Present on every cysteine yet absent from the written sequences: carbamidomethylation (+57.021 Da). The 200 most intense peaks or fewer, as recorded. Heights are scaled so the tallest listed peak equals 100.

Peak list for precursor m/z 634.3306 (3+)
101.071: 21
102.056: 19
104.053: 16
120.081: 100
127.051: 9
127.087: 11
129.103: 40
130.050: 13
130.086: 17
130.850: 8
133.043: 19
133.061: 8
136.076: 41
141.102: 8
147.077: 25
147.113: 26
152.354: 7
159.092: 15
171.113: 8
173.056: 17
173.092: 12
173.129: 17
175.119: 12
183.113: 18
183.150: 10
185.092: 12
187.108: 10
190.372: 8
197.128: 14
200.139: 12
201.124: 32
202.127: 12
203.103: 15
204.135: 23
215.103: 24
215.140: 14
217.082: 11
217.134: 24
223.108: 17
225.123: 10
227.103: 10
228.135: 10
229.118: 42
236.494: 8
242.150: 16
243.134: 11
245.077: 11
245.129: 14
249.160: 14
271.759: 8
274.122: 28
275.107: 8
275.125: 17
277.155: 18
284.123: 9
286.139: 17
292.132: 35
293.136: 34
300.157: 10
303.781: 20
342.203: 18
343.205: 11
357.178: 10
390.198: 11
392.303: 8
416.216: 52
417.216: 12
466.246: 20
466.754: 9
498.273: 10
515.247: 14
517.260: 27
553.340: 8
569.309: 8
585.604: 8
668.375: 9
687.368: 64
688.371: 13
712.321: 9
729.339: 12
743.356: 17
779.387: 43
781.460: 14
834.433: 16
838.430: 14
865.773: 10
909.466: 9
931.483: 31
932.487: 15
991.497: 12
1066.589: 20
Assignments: 147.113 y1 +K | 204.135 y2 +G | 416.216 y4 +PD | 517.260 y5 +T | 687.368 y7 +GL | 834.433 y8 +F | 931.483 y9 +P | 466.246 y9^2 | 215.103 b2 +VD | 286.139 b3 +A | 515.247 b5 +TQ | 743.356 b7 +VE | 129.103 y1-18 | 130.086 y1-17 | 838.430 b8-18 | 187.108 a2 | 342.203 internal VEI | 357.178 internal QVE | 101.071 immonium Q | 102.056 immonium E | 120.081 immonium F | 417.216 y4 M+1 | 688.371 y7 M+1 | 932.487 y9 M+1
Peptide call: VDATQVEINPFGLTPDGK
Est. probability: 99%
Modified residues: none
Monoisotopic mass: 1899.9578 Da
Precursor error: +6.4 ppm
Bonds covered: 11 of 17

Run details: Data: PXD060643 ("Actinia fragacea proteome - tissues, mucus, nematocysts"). Taxon: Actinia fragacea. Conditions of this sample: extract: SDT buffer protein extract, trypsin digest. The proteins had been digested by trypsin. Run on Q Exactive HF, fragmented with HCD.